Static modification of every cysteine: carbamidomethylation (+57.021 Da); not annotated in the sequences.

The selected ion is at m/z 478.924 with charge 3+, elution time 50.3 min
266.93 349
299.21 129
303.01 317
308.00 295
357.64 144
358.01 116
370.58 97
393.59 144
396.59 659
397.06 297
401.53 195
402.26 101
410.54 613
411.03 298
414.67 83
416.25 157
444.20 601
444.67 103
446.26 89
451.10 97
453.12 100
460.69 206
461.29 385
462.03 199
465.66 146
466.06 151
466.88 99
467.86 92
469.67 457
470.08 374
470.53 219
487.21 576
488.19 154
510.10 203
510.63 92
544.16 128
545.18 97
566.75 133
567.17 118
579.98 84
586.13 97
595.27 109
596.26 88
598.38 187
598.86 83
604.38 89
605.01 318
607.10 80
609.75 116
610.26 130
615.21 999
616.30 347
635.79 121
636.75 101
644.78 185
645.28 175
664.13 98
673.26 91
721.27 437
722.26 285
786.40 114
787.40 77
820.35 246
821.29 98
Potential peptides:
1) N[+0.9840]DKFTGGVQALGVK 0.90
Molecular formula: C63H103N17O21
Monoisotopic mass: 1433.7514 Da
Share of listed intensity explained: 37%
Backbone bonds with an ion: 9 of 13
Measured neutral mass: 1433.750 Da
Order not fixed by the main ion series: N1-T5
Peak assignments: y3 303.01, y7^2 357.64, b8^2 410.54, y9^2 414.67, y4 416.25, y5 487.21, y5 13C 488.19, b10^2 510.10, b11^2 566.75, b12^2 595.27, b5 607.10, y6 615.21, y6 13C 616.30, b13^2 644.78, b6 664.13, b7 721.27, b8 820.35, b8 13C 821.29

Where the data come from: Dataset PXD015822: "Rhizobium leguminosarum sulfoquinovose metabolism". Source species: Rhizobium cf. leguminosarum. Sample details: material: whole cell lysate; treatment: sulfoquinovose. Proteins were cut into peptides with trypsin. Acquisition details: instrument LTQ Orbitrap Elite, fragmentation CID. Fragment masses are of low resolution, good to about 0.5 m/z.